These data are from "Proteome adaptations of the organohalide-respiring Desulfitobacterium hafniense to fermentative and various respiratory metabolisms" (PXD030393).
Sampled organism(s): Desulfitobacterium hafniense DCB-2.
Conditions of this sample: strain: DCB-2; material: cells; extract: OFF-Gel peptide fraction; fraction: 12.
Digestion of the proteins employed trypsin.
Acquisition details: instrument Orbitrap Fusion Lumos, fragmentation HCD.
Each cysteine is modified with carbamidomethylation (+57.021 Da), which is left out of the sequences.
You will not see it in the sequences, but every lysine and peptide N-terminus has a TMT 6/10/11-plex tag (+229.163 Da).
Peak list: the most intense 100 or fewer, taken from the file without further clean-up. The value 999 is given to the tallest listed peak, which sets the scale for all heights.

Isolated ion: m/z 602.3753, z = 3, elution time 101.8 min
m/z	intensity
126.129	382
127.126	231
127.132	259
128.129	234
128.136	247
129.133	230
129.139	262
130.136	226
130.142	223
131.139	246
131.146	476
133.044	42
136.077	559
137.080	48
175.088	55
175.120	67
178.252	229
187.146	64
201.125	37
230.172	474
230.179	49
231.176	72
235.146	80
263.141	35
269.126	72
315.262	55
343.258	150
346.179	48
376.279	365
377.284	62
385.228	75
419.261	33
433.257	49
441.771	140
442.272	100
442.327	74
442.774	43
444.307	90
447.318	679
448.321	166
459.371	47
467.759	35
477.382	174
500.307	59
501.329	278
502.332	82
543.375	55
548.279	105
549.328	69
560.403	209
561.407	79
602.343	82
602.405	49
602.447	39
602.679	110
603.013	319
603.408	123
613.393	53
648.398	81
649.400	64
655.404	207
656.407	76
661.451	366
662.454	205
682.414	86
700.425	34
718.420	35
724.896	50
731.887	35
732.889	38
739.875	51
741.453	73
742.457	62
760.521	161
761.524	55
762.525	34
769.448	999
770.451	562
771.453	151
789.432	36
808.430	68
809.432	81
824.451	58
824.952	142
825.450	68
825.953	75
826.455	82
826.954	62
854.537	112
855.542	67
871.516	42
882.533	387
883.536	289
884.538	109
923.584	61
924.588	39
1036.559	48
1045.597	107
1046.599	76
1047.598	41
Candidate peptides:
  ITGPGNIYVTLAK	99%
Modified residues: only the fixed ones | Formula: C78[13C]8H143N17[15N]2O22 | Theoretical neutral mass: 1804.0864 Da | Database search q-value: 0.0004 | Source protein: Histidinol dehydrogenase (hisD, B8FP19) | Position in protein: 205-217 | Protein's organism: Desulfitobacterium hafniense | Neutral mass: 1804.104 Da
Annotation: 376.279 = y1+; 447.318 = y2+; 560.403 = y3+; 661.451 = y4+; 760.521 = y5+; 923.584 = y6+; 343.258 = b1+; 444.307 = b2+; 501.329 = b3+; 655.404 = b5+; 769.448 = b6+; 882.533 = b7+; 1045.597 = b8+; 543.375 = y3-NH3+; 315.262 = a1+; 741.453 = a6+; 854.537 = a7+; 201.125 = int VT; 235.146 = int YV-CO; 263.141 = int YV; 269.126 = int PGN; 136.077 = imm(Y); 230.172 = intact tag; 126.129 = reporter ion; 127.126 = reporter ion; 127.132 = reporter ion; 128.129 = reporter ion; 128.136 = reporter ion; 129.133 = reporter ion; 129.139 = reporter ion; 130.136 = reporter ion; 130.142 = reporter ion; 131.139 = reporter ion; 131.146 = reporter ion; 137.080 = imm(Y) M+1; 231.176 = intact tag M+1; 377.284 = y1+ M+1; 448.321 = y2+ M+1; 502.332 = b3+ M+1; 561.407 = y3+ M+1; 656.407 = b5+ M+1; 662.454 = y4+ M+1; 742.457 = a6+ M+1; 761.524 = y5+ M+1; 762.525 = y5+ M+2; 770.451 = b6+ M+1; 771.453 = b6+ M+2; 855.542 = a7+ M+1; 883.536 = b7+ M+1; 884.538 = b7+ M+2; 924.588 = y6+ M+1; 1046.599 = b8+ M+1; 1047.598 = b8+ M+2